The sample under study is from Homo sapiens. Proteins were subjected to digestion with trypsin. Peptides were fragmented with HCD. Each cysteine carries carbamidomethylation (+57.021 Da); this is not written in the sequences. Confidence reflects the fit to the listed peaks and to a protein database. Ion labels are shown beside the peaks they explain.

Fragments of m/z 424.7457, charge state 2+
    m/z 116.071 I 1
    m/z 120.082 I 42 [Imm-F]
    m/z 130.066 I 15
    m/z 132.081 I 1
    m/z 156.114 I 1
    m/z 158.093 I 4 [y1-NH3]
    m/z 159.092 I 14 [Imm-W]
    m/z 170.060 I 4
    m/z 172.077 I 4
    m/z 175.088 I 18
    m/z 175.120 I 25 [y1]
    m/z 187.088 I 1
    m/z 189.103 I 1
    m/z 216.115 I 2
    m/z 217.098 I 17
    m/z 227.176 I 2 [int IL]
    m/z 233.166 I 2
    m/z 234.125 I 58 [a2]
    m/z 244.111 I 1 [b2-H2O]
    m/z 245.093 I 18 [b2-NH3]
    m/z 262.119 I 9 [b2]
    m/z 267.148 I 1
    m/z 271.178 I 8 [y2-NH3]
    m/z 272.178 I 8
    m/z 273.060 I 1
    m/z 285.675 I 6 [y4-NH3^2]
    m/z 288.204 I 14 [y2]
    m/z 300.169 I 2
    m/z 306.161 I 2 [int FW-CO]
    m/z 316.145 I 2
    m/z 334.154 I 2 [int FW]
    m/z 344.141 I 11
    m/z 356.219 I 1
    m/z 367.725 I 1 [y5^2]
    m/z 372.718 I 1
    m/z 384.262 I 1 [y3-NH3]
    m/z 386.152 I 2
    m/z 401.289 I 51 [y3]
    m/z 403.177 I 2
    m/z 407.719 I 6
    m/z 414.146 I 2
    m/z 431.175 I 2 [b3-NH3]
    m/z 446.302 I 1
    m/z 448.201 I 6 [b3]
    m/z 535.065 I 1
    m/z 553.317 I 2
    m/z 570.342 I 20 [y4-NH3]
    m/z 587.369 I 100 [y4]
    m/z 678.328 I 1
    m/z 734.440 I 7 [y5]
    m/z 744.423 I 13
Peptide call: NFWILR - 0.99
Modified residues: none
Elemental formula: C42H61N11O8
Theoretical neutral mass: 847.4705 Da
Mass error: +7.5 ppm
Intensity explained: 76%